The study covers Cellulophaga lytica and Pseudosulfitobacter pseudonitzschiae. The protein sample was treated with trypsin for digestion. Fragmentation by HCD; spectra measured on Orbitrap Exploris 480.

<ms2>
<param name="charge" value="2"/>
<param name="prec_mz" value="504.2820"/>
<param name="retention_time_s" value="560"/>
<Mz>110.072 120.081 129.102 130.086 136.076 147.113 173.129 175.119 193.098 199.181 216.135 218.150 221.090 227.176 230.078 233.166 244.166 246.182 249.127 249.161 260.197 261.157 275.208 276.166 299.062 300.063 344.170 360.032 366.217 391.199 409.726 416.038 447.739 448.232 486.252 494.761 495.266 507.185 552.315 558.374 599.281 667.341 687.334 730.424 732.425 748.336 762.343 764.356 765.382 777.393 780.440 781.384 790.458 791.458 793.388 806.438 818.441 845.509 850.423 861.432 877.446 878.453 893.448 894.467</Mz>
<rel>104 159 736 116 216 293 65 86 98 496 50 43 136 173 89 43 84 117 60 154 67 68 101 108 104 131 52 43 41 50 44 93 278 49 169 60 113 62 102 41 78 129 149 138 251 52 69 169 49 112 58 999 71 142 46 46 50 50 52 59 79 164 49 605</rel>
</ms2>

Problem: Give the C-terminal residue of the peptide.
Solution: That is lysine (K).

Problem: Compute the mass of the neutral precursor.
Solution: Applying (m/z − 1.00728) × 2 yields 1006.549 Da.

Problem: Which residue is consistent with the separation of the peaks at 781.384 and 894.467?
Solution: Difference 113.083, in line with leucine or isoleucine (L/I) (residue mass 113.084).

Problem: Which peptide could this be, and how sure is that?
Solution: ILNDNYKK
Reliability: 99%

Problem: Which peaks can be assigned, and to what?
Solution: 147.113 = y1, 275.208 = y2, 552.315 = y4, 667.341 = y5, 781.384 = y6, 391.199 = y6^2, 894.467 = y7, 447.739 = y7^2, 227.176 = b2, 129.102 = y1-H2O, 130.086 = y1-NH3, 764.356 = y6-NH3, 877.446 = y7-NH3, 199.181 = a2, 230.078 = int ND, 507.185 = int NDNY, 136.076 = immonium Y